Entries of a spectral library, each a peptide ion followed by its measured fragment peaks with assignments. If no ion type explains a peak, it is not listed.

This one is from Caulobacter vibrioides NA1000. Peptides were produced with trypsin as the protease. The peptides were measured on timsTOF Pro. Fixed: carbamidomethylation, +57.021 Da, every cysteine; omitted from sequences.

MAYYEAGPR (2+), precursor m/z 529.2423
312.167, 56 y3-NH3
329.192, 85 y3
364.149, 56 internal-YEA
366.146, 92 b3
383.207, 29 y4-NH3
398.171, 42 internal-AYY
400.231, 95 y4
428.206, 133 y7++
456.178, 37 internal-YYE
511.261, 45 y5-H2O
675.312, 38 y6-NH3
692.338, 1000 y6
855.401, 633 y7
926.438, 548 y8
Probability correct: 99%

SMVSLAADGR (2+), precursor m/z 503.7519
232.139, 212 y2
330.143, 43 y3-NH3
347.170, 58 y3
405.176, 56 b4
418.205, 46 y4
489.241, 370 y5
500.247, 23 b5-H2O
518.272, 41 b5
584.309, 76 y6-H2O
602.331, 158 y6
672.332, 37 y7-NH3
689.360, 1000 y7
770.411, 38 y8-H2O
788.425, 579 y8
919.458, 31 y9
Probability correct: 99%